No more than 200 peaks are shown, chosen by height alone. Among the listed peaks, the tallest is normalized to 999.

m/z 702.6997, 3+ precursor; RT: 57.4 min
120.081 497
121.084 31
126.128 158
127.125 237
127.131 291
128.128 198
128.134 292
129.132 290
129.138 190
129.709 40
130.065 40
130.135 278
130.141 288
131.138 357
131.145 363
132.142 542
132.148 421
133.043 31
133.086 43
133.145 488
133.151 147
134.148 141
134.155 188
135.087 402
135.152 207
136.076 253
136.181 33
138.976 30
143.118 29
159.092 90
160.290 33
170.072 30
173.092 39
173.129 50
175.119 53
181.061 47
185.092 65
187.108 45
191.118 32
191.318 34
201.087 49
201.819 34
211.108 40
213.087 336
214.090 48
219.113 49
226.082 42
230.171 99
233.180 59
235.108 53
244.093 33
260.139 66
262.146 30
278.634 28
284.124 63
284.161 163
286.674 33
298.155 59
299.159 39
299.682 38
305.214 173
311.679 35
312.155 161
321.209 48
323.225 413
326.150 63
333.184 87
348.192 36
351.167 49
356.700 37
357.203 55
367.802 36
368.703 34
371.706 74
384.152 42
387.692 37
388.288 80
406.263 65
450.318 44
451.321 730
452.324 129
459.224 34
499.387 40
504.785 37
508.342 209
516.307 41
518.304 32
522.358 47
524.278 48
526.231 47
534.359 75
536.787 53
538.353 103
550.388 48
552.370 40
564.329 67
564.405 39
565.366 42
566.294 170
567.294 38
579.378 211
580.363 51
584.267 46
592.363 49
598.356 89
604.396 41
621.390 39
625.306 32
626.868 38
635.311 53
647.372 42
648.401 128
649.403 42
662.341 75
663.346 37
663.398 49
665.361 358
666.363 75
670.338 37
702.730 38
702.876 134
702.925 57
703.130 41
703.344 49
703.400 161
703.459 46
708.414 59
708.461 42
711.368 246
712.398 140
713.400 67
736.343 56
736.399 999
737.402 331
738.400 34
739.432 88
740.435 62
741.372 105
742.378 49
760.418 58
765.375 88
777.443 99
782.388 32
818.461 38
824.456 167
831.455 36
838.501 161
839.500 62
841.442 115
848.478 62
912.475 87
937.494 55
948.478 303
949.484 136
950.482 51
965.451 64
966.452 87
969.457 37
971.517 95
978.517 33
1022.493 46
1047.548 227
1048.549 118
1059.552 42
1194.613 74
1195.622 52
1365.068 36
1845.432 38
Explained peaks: 451.32 -> y1, 598.36 -> y2, 299.68 -> y2²⁺, 712.40 -> y3, 356.70 -> y3²⁺, 841.44 -> y4, 912.48 -> y5, 1059.55 -> y6, 406.26 -> b1, 566.29 -> b2, 665.36 -> b3, 736.40 -> b4, 948.48 -> b6, 1047.55 -> b7, 1194.61 -> b8, 534.36 -> y2-CH4SO, 648.40 -> y3-CH4SO, 348.19 -> y3-NH3²⁺, 777.44 -> y4-CH4SO, 848.48 -> y5-CH4SO, 284.12 -> internal-APD, 312.16 -> internal-PDV, 459.22 -> internal-PDVF, 120.08 -> imm. F, 133.04 -> imm. C(cam), 305.21 -> intact tag, 126.13 -> reporter ion, 127.13 -> reporter ion, 127.13 -> reporter ion, 128.13 -> reporter ion, 128.13 -> reporter ion, 129.13 -> reporter ion, 129.14 -> reporter ion, 130.14 -> reporter ion, 130.14 -> reporter ion, 131.14 -> reporter ion, 131.15 -> reporter ion, 132.14 -> reporter ion, 132.15 -> reporter ion, 133.15 -> reporter ion, 133.15 -> reporter ion, 134.15 -> reporter ion, 134.16 -> reporter ion, 135.15 -> reporter ion, 121.08 -> imm. F+i, 452.32 -> y1+i, 567.29 -> b2+i, 649.40 -> y3-CH4SO+i, 666.36 -> b3+i, 713.40 -> y3+i, 737.40 -> b4+i, 738.40 -> b4+2i, 949.48 -> b6+i, 950.48 -> b6+2i, 1048.55 -> b7+i, 1195.62 -> b8+i
Match: [TMTpro]-TC[Carbamidomethyl]VAPDVFAENM[Oxidation]K[TMTpro]
ID confidence: 0.99
Formula: C79[13C]14H150N18[15N]4O28S2
Theoretical neutral mass: 2105.0782 Da
Precursor error: -0.5 ppm
Matched intensity: 59%
Bond coverage: 11 of 12
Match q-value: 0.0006
Protein's organism: Mus musculus
Precursor neutral mass: 2105.077 Da
Order not fixed by the main ion series: P5-D6

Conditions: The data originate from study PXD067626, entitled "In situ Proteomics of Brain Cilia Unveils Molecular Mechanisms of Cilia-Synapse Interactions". Sample species: Mus musculus. Conditions of this sample: extract: streptavidin-enriched biotinylated proteins; fraction: fraction 6. The enzyme used for digestion was trypsin. Frag. method: HCD.